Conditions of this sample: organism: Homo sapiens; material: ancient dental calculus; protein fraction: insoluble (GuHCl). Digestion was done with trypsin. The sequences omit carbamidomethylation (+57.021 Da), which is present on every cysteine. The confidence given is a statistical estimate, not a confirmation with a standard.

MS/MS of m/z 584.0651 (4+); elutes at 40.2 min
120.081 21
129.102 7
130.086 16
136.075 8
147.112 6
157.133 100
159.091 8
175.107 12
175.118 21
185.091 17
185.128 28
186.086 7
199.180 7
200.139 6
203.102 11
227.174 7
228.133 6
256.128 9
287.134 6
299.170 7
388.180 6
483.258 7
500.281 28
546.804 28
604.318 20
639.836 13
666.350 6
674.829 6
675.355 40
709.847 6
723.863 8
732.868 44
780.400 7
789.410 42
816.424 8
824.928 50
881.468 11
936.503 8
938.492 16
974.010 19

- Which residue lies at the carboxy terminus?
  Residue: arginine (R).

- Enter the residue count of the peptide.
  Peptide length = 21 residues.

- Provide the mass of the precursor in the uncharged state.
  Neutral mass = 4 × (m/z − 1.00728) = 2332.231 Da.

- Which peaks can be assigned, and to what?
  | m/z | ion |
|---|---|
| 175.118 | y1 |
| 500.281 | y4 |
| 936.503 | y7 |
| 546.804 | y8++ |
| 604.318 | y9++ |
| 639.836 | y10++ |
| 675.355 | y11++ |
| 732.868 | y12++ |
| 789.410 | y13++ |
| 824.928 | y14++ |
| 881.468 | y15++ |
| 938.492 | y16++ |
| 974.010 | y17++ |
| 185.128 | b2 |
| 287.134 | y2-NH3 |
| 483.258 | y4-NH3 |
| 666.350 | y11-H2O++ |
| 723.863 | y12-H2O++ |
| 780.400 | y13-H2O++ |
| 157.133 | a2 |
| 175.107 | TT-CO internal |
| 185.091 | TT-H2O internal |
| 186.086 | AN internal |
| 200.139 | NL-CO internal |
| 203.102 | TT internal |
| 228.133 | NL internal |
| 299.170 | ANL internal |
| 388.180 | TTAN internal |
| 159.091 | imm(W) |

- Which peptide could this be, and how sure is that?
  AITTANLALDAADRHWIPVER, probability 0.99